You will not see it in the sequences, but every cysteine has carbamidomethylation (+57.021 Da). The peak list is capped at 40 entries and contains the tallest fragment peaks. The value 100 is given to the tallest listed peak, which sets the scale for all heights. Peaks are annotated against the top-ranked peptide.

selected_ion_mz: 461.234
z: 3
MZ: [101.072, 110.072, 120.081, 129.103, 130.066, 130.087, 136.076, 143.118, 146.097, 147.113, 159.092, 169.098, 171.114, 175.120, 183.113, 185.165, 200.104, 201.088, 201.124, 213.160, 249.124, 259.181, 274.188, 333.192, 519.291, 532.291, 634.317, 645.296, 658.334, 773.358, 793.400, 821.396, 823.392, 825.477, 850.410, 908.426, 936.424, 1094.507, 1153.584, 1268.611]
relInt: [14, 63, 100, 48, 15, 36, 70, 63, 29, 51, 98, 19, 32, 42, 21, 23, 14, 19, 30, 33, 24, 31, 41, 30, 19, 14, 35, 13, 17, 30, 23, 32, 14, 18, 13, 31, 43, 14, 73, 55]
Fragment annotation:
mz,ion
147.113,y1 +K
333.192,y2 +W
850.410,y6
1153.584,y8 +FR
1268.611,y9 +D
532.291,b4
129.103,y1-H2O
130.087,y1-NH3
201.124,a2
101.072,imm(Q)
120.081,imm(F)
136.076,imm(Y)
159.092,imm(W)
Match: LDFRPEQYWK
Est. probability: 0.99
Elemental formula: C66H92N16O17; Backbone bonds with an ion: 5 of 9; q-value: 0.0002

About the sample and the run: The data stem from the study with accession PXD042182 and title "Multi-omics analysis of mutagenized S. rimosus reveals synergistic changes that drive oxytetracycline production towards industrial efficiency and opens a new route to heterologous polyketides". Species of origin: Streptomyces rimosus subsp. rimosus. Recorded for this sample: material: cells. Proteolysis: trypsin. Spectra from Q Exactive HF. Where isotope peaks gave a fragment's charge, it was converted to its singly charged m/z.